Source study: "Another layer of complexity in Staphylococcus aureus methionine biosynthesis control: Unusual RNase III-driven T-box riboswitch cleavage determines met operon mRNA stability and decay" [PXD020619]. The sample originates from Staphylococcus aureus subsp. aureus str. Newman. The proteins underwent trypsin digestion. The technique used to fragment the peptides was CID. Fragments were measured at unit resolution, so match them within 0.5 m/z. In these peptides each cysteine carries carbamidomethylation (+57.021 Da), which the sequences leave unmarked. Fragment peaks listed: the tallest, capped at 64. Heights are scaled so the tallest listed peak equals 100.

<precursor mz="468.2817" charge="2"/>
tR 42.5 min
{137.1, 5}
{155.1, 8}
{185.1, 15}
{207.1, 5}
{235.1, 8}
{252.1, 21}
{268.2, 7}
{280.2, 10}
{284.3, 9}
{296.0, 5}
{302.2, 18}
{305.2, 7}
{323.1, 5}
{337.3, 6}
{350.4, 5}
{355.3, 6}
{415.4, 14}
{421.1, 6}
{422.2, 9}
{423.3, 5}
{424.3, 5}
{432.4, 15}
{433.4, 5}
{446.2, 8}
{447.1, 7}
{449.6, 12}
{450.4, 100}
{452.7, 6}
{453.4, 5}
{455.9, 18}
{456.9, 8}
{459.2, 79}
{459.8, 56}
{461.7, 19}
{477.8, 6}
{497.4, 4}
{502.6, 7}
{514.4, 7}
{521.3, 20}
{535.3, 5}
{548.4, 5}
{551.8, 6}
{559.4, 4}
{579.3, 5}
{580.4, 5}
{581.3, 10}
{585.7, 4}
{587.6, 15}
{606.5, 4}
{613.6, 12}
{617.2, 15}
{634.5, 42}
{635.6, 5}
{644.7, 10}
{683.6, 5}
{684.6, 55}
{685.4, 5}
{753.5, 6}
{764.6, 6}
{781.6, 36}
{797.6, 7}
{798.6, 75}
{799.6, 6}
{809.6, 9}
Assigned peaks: 155.1 (y1 +K[Label:13C(6)15N(2)]), 302.2 (y2 +F), 415.4 (y3 +L), 514.4 (y4 +V), 613.6 (y5 +V), 684.6 (y6 +A), 798.6 (y7 +N), 252.1 (b2 +HN), 422.2 (b4 +AV), 521.3 (b5 +V), 634.5 (b6 +L), 781.6 (b7 +F), 284.3 (y2-H2O), 497.4 (y4-NH3), 235.1 (b2-NH3), 305.2 (b3-H2O), 764.6 (b7-NH3), 606.5 (a6), 459.2 (prec-H2O^2), 635.6 (b6 iso1), 685.4 (y6 iso1), 799.6 (y7 iso1)
Hits:
1. HNAVVLFK[Label:13C(6)15N(2)] | confident, 99%
PTMs: a heavy SILAC label on K8
Elemental formula: C38[13C]6H70N10[15N]2O10
Intensity explained: 49%
Backbone bonds with an ion: 7 of 7
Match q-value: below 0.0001
Species: Staphylococcus aureus
Measured neutral mass: 934.549 Da